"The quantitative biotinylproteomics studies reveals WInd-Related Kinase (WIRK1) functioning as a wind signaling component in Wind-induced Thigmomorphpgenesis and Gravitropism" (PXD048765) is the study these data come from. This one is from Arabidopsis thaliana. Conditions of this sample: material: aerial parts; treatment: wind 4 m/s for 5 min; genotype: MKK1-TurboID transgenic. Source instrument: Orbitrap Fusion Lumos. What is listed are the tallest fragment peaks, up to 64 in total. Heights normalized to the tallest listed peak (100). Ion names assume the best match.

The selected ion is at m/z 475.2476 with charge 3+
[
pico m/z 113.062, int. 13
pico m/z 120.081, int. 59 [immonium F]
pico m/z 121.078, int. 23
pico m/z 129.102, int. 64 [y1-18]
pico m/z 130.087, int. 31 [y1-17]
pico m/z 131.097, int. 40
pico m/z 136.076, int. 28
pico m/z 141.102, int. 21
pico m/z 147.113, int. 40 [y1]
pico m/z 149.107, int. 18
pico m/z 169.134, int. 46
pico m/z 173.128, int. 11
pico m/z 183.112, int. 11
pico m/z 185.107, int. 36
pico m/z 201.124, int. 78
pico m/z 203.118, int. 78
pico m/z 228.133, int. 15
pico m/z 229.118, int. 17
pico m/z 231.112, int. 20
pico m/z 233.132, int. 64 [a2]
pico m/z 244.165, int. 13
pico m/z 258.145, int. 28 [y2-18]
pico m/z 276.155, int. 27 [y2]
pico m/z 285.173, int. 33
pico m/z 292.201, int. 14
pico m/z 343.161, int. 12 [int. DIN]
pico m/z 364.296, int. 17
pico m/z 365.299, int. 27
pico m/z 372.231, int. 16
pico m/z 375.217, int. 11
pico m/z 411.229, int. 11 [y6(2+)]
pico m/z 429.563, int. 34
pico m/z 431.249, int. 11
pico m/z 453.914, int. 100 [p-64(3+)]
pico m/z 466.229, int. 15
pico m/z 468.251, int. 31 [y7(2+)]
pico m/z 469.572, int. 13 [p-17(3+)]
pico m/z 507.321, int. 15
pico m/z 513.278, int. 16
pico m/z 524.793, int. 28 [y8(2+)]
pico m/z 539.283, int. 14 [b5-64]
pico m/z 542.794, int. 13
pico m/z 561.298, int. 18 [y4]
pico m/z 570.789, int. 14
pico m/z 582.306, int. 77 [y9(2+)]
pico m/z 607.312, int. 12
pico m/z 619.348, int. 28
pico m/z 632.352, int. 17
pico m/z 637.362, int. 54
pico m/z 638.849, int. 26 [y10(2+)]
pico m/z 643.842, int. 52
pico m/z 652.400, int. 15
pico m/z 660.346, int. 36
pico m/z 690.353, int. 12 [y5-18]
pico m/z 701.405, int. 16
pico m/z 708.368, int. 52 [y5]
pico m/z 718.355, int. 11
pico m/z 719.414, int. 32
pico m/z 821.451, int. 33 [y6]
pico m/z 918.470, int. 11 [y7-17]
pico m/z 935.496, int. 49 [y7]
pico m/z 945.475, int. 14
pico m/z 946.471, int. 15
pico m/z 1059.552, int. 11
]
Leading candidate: M[+15.9949]LDINLFREEK
Confidence: 0.99
Mods: oxidation on M1; Calculated monoisotopic mass: 1422.7177 Da; Mass error: +2.3 ppm; Share of listed intensity explained: 44%; Taxon: Arabidopsis thaliana; Neutral mass: 1422.721 Da; Residues the ladder does not order: R8-E9